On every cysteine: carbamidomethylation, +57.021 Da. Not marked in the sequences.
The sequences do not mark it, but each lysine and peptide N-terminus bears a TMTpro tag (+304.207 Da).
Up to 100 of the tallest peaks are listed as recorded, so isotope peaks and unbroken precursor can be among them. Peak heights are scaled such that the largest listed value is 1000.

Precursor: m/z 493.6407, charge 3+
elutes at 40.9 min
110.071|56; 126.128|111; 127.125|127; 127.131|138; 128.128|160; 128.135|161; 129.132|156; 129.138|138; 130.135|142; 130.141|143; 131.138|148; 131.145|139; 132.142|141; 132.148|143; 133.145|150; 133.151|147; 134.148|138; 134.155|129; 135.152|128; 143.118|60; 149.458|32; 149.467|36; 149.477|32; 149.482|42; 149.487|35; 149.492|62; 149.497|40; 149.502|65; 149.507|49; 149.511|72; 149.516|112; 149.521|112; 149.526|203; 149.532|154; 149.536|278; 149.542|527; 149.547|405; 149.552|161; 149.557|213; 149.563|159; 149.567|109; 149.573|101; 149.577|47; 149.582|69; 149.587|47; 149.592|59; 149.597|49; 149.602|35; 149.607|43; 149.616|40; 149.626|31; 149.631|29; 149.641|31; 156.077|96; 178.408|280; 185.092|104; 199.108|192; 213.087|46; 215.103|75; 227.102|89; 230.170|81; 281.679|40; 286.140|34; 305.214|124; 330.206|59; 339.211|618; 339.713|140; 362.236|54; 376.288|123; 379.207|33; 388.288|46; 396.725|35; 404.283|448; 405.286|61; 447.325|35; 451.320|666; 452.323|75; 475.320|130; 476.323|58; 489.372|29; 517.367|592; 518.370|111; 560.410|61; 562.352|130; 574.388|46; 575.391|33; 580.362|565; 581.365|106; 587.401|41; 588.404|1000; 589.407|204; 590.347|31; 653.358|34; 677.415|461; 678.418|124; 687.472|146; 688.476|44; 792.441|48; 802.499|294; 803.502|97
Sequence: VLAVDPEK
Reliability: very high
Competing matches: nothing close
Modified residues: only the fixed ones
Chemical formula: C55[13C]14H117N11[15N]4O19
Monoisotopic mass: 1477.9001 Da
Precursor error: +0.1 ppm
Cleavages seen: 7 of 7
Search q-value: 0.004
Protein match: Amyloid beta precursor like protein 2 (APLP2, Q06481)
Protein positions: 514-521
Precursor neutral mass: 1477.900 Da
Termini: one end was not made by the enzyme
Assignments:
y1	451.32
y2	580.36
y3	677.42
y3^2	339.21
y4	792.44
y4^2	396.73
b1	404.28
b2	517.37
b3	588.40
b4	687.47
b5	802.50
y2-H2O	562.35
y2-H2O^2	281.68
y3-H2O^2	330.21
a1	376.29
a2	489.37
a3	560.41
DP-CO internal	185.09
PE-CO internal	199.11
DP internal	213.09
VD internal	215.10
PE internal	227.10
AVD internal	286.14
intact tag	305.21
reporter	126.13
reporter	127.13
reporter	127.13
reporter	128.13
reporter	128.14
reporter	129.13
reporter	129.14
reporter	130.14
reporter	130.14
reporter	131.14
reporter	131.15
reporter	132.14
reporter	132.15
reporter	133.15
reporter	133.15
reporter	134.15
reporter	134.16
reporter	135.15
y3^2 iso1	339.71
b1 iso1	405.29
y1 iso1	452.32
b2 iso1	518.37
y2 iso1	581.37
b3 iso1	589.41
y3 iso1	678.42
b4 iso1	688.48
b5 iso1	803.50

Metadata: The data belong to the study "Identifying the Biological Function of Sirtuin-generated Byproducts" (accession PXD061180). Sample organism: Homo sapiens. Cleaved with trypsin. Fragmentation was carried out by HCD, with Orbitrap Fusion Lumos as the instrument.